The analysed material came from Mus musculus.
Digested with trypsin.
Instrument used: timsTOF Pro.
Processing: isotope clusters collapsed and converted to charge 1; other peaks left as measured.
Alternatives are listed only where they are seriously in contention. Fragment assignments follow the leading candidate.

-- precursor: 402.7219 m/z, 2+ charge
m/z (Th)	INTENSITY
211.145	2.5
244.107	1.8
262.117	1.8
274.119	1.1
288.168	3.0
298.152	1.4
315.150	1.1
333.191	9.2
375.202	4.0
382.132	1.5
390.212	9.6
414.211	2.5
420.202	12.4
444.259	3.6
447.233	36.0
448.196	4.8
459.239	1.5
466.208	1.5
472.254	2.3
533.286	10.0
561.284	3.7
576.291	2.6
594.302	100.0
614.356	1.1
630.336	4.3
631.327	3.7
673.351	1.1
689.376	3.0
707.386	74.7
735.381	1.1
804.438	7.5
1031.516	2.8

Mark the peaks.
594.302 [y5]; 707.386 [y6]; 447.233 [y4]; 390.212 [y3]; 333.191 [y2]; 804.438 [precursor]; 448.196 [internal FGGW]; 375.202 [internal LFGG]; 444.259 [a5]; 211.145 [b2]; 472.254 [b5]; 244.107 [internal GW]; 262.117 [internal FGG]

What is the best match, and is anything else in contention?
PLFGGWK
Probability correct: 0.99